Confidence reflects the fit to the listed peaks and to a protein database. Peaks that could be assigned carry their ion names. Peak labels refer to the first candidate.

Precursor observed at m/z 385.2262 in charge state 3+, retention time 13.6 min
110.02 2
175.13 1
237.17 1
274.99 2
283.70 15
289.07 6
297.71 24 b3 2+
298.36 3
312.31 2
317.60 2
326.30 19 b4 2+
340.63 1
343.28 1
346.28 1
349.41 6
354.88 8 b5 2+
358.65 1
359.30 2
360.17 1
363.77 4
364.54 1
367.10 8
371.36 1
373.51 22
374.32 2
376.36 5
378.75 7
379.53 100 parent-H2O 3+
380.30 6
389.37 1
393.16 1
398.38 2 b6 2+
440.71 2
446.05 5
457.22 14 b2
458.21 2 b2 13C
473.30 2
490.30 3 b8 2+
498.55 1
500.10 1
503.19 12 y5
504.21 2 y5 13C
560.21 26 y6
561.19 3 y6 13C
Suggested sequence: (+229.16)-INHGGSLAR, very high
Mods: a TMT 6/10/11-plex tag on the N-terminus
Chemical formula: C46[13C]4H85N16[15N]O14
Bond coverage: 6 of 8
Source protein: FRY like transcription coactivator (Fryl, F8VQ05)
Residues: 1968-1976
Organism: Mus musculus
Precursor neutral mass: 1152.657 Da

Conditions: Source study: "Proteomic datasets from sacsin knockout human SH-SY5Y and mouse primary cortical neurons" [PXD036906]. The sample material stems from Mus musculus. Enzyme used for proteolysis: trypsin. The technique used to fragment the peptides was CID. MS2 resolution: low (0.5 m/z tolerance).